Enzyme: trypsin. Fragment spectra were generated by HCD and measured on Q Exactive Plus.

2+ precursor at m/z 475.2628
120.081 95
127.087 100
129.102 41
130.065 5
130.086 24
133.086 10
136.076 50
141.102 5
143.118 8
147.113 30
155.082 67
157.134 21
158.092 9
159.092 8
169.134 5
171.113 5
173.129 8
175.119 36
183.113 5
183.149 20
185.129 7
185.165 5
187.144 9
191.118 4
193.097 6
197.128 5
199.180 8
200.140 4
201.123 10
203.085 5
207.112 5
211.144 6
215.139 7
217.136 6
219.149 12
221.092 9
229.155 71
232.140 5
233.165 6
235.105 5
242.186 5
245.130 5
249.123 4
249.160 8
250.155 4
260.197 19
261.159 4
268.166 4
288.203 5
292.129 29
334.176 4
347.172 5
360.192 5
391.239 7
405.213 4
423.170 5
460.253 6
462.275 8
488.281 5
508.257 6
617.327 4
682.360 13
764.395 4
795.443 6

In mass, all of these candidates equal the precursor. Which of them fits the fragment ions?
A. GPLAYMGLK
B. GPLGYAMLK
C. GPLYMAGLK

B, GPLGYAMLK.

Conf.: 0.99
What each peak is: a2 (127.087), y1-18 (129.102), y1-17 (130.086), imm. Y (136.076), y1 (147.113), b2 (155.082), y2-18 (242.186), b3-18 (250.155), y2 (260.197), b3 (268.166), int(GYA) (292.129), int(LGY) (334.176), y3 (391.239), int(LGYA) (405.213), int(GYAM) (423.170), y4 (462.275), y6 (682.360), y7 (795.443)